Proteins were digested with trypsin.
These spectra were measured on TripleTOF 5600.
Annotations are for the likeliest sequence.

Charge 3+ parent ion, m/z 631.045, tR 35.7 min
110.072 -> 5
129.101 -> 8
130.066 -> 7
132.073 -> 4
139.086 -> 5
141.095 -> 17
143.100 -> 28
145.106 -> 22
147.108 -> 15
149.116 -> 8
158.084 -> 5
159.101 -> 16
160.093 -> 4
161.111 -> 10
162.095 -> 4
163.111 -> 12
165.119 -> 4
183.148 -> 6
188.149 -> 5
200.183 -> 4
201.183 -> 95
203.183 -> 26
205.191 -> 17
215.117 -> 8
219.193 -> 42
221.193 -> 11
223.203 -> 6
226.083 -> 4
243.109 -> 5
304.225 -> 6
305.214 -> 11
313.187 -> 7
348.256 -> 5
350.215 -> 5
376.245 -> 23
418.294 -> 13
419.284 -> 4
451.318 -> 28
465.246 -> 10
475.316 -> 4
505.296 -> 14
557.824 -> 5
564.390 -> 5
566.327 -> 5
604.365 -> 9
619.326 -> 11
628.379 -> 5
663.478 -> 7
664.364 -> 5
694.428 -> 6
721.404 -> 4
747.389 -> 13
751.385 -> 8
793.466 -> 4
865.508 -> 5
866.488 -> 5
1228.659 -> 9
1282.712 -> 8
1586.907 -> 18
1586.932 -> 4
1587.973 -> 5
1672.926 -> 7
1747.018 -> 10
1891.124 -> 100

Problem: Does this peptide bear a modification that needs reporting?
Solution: Yes. Modification list: an iTRAQ 8-plex tag on the N-terminus and an iTRAQ 8-plex tag on K11.

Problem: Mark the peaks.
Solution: 451.318 is y1 +K(+304.21) | 663.478 is y3 +VL | 376.245 is b1 +(+304.21)-A | 505.296 is b2 +E | 619.326 is b3 +N | 747.389 is b4 +Q | 1228.659 is b8 | 664.364 is b9++ +V | 628.379 is y8-NH3++ | 348.256 is a1 | 1891.124 is precursor | 305.214 is cleaved tag

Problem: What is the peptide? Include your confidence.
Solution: (+304.21)-AENQPIRDVLK(+304.21)
Estimated confidence: almost certain, 99%

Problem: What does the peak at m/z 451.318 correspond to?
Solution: Ion: y1. m/z: 451.318. Corresponds to the last residue (K), charge 1+.

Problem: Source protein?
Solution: Leucine-rich PPR motif-containing protein, mitochondrial (LRPPRC, P42704), residues 673 to 683.